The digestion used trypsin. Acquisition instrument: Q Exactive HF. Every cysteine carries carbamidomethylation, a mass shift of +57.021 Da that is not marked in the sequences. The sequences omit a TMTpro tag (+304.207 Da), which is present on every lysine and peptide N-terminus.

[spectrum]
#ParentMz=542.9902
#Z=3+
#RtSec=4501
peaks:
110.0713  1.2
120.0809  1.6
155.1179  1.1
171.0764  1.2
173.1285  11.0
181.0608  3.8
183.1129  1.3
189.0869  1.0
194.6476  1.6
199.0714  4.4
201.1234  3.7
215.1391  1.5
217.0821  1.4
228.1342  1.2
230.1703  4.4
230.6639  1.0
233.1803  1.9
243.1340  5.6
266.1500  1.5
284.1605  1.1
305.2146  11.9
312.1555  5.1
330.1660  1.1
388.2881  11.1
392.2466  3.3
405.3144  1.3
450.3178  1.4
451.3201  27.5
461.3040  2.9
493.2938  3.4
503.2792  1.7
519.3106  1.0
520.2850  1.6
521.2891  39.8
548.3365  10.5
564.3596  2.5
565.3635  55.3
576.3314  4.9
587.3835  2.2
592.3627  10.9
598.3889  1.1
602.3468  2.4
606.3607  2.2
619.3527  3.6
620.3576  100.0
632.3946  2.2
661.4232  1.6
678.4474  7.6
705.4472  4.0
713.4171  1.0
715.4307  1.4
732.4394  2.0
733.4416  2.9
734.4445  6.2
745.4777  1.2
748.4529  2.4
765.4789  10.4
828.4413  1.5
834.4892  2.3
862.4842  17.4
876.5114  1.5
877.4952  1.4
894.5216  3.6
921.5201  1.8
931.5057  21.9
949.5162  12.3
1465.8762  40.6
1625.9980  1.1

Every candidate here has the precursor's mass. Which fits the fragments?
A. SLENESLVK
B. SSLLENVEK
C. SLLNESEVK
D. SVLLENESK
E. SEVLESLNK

Answer: E
b and y ions with a match: 2 for A, 5 for B, 2 for C, 2 for D and 11 for E.

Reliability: 0.99
Peak labels:
173.1285 → int. SL-CO
183.1129 → int. SL-H2O
189.0869 → int. ES-CO
199.0714 → int. ES-H2O
201.1234 → int. SL
215.1391 → int. LE-CO
217.0821 → int. ES
228.1342 → int. LN
243.1340 → int. LE
305.2146 → cleaved tag
312.1555 → int. LES-H2O
330.1660 → int. LES
392.2466 → b1
451.3201 → y1
493.2938 → a2
503.2792 → b2-H2O
521.2891 → b2
548.3365 → y2-NH3
565.3635 → y2
592.3627 → a3
602.3468 → b3-H2O
620.3576 → b3
661.4232 → y3-NH3
678.4474 → y3
705.4472 → a4
715.4307 → b4-H2O
733.4416 → b4
748.4529 → y4-NH3
765.4789 → y4
834.4892 → a5
862.4842 → b5
876.5114 → y5-H2O
877.4952 → y5-NH3
894.5216 → y5
921.5201 → a6
931.5057 → b6-H2O
949.5162 → b6